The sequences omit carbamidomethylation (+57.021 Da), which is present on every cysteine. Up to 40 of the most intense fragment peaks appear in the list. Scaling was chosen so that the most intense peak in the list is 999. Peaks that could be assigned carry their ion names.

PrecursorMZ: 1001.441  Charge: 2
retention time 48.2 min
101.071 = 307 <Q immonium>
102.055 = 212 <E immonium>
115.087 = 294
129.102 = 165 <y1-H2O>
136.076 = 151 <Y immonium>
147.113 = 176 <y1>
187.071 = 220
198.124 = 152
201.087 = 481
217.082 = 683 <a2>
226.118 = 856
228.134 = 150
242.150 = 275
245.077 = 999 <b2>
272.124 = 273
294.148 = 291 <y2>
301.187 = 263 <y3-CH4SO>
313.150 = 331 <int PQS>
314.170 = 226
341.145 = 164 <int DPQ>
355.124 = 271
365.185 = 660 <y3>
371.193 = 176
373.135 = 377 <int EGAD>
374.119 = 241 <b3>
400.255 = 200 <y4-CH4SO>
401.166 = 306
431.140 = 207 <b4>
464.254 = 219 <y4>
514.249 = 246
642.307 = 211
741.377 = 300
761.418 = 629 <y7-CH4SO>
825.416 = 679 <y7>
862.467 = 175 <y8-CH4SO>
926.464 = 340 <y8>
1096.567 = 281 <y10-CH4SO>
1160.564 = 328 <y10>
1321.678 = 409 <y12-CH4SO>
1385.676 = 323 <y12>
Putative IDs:
1. DEEGADPQSFTPTYVAM[Oxidation]K, probability 99%
Modified residues: oxidation on M17
Elemental formula: C86H128N20O33S
Calculated mass: 2000.8673 Da
Intensity explained: 66%
Backbone bonds with an ion: 11 of 17
Protein: Glucose-6-phosphate 1-dehydrogenase (zwf, P29686)
Protein positions: 324-341
Organism: Synechococcus elongatus

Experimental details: The sample analysed here came from Synechococcus elongatus PCC 7942 = FACHB-805. Isolated thylakoid membranes digested in-solution with trypsin (Rapigest, ammonium bicarbonate), C18 StageTip desalting; nanoLC-MS/MS on a Q Exactive in data-dependent top-10 mode; label-free quantification in Progenesis QI. Experimental condition: strain: PCC 7942; material: isolated thylakoid membranes; genotype: wild type; medium: BG11; treatment: growth light (40 µmol photons m-2 s-1); time: 14 days. Enzyme used for proteolysis: trypsin. Which instrument? Q Exactive.